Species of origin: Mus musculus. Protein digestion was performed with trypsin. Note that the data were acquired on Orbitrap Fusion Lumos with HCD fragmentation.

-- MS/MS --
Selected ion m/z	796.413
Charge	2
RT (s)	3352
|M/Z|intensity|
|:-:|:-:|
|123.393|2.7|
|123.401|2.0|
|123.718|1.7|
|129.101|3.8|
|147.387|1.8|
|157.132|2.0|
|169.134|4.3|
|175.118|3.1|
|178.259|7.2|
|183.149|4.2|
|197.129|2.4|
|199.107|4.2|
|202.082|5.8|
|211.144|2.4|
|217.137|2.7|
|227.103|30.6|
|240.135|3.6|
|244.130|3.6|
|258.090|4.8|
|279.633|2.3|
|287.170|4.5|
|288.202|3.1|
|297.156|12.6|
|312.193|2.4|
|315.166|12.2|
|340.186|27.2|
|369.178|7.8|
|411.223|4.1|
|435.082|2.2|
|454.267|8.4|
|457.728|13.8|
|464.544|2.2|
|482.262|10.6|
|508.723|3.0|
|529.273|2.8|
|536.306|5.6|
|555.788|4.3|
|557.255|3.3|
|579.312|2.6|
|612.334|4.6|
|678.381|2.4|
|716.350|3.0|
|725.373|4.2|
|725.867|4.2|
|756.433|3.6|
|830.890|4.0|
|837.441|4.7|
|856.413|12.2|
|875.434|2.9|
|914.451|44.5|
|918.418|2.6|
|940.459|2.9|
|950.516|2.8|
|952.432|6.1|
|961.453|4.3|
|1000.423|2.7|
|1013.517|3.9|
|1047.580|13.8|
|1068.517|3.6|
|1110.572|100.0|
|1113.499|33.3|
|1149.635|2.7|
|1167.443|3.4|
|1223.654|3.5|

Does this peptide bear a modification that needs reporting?
No reportable modification.

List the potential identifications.
* AAPELPVPTGGPMAGAR [99%]

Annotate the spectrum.
175.118 (y1), 716.350 (y8), 914.451 (y10), 457.728 (y10++), 1013.517 (y11), 1110.572 (y12), 555.788 (y12++), 1223.654 (y13), 612.334 (y13++), 725.373 (y15++), 240.135 (b3), 369.178 (b4), 482.262 (b5), 579.312 (b6), 678.381 (b7), 454.267 (a5), 169.134 (internal-PV-CO), 183.149 (internal-LP-CO), 197.129 (internal-PV), 199.107 (internal-PT), 211.144 (internal-LP), 227.103 (internal-PE), 340.186 (internal-PEL), 411.223 (internal-APEL), 536.306 (internal-PELPV)

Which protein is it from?
V-type proton ATPase subunit B, brain isoform (Atp6v1b2, P62814), residues 13 to 29.

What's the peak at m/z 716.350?
m/z 716.350 is due to y8, that is, the last 8 residues (GGPMAGAR), charge 1+.

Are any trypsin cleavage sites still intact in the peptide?
None were missed.

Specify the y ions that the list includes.
y1, y8, y10, y11, y12, y13 and y15.